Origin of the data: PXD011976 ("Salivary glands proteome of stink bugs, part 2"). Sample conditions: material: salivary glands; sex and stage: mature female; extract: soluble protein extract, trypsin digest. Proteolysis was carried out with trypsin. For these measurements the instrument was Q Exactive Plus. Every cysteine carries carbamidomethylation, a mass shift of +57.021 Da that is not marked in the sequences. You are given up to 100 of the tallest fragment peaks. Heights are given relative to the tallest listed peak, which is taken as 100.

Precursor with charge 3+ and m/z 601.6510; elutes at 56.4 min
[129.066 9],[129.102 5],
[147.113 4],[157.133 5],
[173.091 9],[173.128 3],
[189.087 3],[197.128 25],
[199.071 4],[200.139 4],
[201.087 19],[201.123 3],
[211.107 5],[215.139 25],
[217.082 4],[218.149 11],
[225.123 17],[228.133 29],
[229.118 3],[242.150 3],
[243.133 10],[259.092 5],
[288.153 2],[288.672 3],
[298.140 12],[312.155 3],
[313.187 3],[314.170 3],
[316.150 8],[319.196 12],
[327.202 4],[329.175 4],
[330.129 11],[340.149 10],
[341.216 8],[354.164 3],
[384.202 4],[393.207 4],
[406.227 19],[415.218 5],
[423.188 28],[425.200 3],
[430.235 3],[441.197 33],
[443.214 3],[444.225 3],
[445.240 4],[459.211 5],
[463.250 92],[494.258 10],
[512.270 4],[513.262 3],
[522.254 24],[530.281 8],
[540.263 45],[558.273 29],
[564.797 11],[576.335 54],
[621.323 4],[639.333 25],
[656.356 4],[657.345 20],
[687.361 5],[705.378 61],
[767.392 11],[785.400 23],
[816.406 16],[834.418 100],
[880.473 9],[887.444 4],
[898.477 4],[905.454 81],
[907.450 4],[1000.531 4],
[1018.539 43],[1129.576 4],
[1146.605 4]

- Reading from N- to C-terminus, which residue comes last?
  K (lysine).

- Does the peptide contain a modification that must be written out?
  No, none to report.

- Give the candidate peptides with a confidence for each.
  ELDTVVQLAEEIGSTAK
Estimated confidence: 0.99

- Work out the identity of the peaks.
  y1-18 129.102, y1 147.113, TA internal 173.091, ST internal 189.087, DT-18 internal 199.071, y2-18 200.139, AE internal 201.087, y2-17 201.123, a2 215.139, DT internal 217.082, y2 218.149, b2-18 225.123, VQ internal 228.133, LD internal 229.118, QL internal 242.150, b2 243.133, EE internal 259.092, y6^2+ 288.672, DTV-18 internal 298.140, QLA internal 313.187, LAE internal 314.170, DTV internal 316.150, y3 319.196, VVQ internal 327.202, AEE internal 330.129, b3-18 340.149, VQL internal 341.216, y4 406.227, DTVV internal 415.218, b4-18 441.197, LAEE internal 443.214, y9-18^2+ 444.225, y5-18 445.240, b4 459.211, y5 463.250, a5 530.281, b5-18 540.263, b5 558.273, y11-18^2+ 564.797, y6 576.335, b6-18 639.333, b6 657.345, y7-18 687.361, y7 705.378, b7-18 767.392, b7 785.400, y8-18 816.406, y8 834.418, b8-18 880.473, y9-18 887.444, b8 898.477, y9 905.454, y10-18 1000.531, y10 1018.539, y11-17 1129.576, y11 1146.605

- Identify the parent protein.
  Coatomer subunit beta' (NEZAVI_LOCUS5957, A0A9P0ML86), residues 649 to 665.